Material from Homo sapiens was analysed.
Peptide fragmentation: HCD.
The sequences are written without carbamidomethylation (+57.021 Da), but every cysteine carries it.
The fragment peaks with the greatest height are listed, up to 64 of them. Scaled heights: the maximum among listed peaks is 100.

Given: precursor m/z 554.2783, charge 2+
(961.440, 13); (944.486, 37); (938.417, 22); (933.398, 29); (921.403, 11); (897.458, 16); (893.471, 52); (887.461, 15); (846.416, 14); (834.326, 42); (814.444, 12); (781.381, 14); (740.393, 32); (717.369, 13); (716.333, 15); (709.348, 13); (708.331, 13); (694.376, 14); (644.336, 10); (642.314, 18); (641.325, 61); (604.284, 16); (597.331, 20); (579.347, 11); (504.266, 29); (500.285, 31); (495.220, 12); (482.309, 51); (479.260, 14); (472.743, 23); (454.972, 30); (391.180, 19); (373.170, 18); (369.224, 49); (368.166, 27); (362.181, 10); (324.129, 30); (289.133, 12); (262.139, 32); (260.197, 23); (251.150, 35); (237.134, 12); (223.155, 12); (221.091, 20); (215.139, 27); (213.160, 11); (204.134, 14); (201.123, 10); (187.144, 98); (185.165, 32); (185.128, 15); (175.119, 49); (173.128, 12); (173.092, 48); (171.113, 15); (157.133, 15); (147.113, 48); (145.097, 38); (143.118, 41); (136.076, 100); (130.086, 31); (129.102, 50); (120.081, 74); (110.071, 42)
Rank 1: YGFVHIEDK 0.99
Elemental formula: C52H74N12O15; Explained intensity: 42%
Matched peaks: imm(H) 110.07, imm(F) 120.08, y1-H2O 129.10, y1-NH3 130.09, imm(Y) 136.08, y1 147.11, b2 221.09, y2 262.14, y6-NH3++ 362.18, b3 368.17, y3-H2O 373.17, y3 391.18, y8++ 472.74, int. VHIE 479.26, int. HIED 495.22, y4 504.27, b5 604.28, y5 641.33, b6 717.37, y6 740.39, b7 846.42, y7 887.46, y8 944.49, b8 961.44